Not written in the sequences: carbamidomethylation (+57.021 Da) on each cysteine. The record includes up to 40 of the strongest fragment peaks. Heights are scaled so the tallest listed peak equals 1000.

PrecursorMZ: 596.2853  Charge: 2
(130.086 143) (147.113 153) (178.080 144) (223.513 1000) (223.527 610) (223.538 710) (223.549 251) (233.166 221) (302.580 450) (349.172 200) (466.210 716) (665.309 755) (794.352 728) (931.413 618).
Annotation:
y1: 147.113
y3: 349.172
y6: 665.309
y7: 794.352
y8: 931.413
y8 2+: 466.210
y1-NH3: 130.086
a2: 233.166
Best candidate: IFHESTQSDK
Probability correct: 99%
Mods: none
Formula: C51H78N14O19
Theoretical neutral mass: 1190.5568 Da
Mass error: -0.6 ppm
Intensity explained: 53%
Source protein: formate--tetrahydrofolate ligase (KK1_031311, A0A151RWZ9)
Position in protein: 164-173
Order taken from the database: I1-F2, S5-Q7, S8-D9

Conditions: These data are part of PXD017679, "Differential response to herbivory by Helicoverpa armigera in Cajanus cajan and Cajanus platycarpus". Organism(s): Cajanus cajan. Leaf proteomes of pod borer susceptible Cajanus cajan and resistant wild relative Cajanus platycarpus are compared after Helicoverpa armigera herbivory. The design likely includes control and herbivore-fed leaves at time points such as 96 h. Conditions of this sample: material: leaf. Enzymatic digestion was performed using trypsin. Mass spectrometer: Q Exactive HF.